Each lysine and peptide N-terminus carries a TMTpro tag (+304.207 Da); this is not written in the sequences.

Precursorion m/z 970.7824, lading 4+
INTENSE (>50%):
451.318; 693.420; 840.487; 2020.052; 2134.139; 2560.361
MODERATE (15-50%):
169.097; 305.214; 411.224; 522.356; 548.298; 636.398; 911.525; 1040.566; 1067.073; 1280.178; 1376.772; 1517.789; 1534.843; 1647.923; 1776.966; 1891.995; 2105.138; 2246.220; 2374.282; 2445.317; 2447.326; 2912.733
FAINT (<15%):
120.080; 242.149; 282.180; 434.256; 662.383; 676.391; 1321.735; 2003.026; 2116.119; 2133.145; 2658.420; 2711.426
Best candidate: ENPNANKGTLEDQIIQANPALEAFGNAK, confident
Chemical formula: C151[13C]21H278N40[15N]6O54; Precursor error: +1.5 ppm; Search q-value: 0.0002; Organism: Mus musculus; Order not fixed by the main ion series: P3-K7, G8-T9, P19-L21
What each peak is: 120.080: imm F | 169.097: int(PA) | 242.149: int(QI) | 282.180: int(PAL) | 305.214: whole tag | 411.224: int(PALE) | 434.256: b1 | 451.318: y1 | 522.356: y2 | 548.298: b2 | 636.398: y3 | 676.391: y4-NH3 | 693.420: y4 | 840.487: y5 | 911.525: y6 | 1040.566: y7 | 1067.073: b14++ | 1280.178: b18++ | 1321.735: y10 | 1376.772: b7 | 1534.843: b9 | 1647.923: b10 | 1776.966: b11 | 1891.995: b12 | 2003.026: b13-NH3 | 2020.052: b13 | 2105.138: a14 | 2116.119: b14-NH3 | 2133.145: b14 | 2246.220: b15 | 2374.282: b16 | 2445.317: b17

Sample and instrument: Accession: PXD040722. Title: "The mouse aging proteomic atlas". Organism(s): Mus musculus. The sample: strain: C57BL/6J; genotype: wild type; mixed in run: ages 6, 15, 24 and 30 months. Proteolysis was carried out with trypsin. Tandem mass spectra were obtained on Orbitrap Fusion Lumos.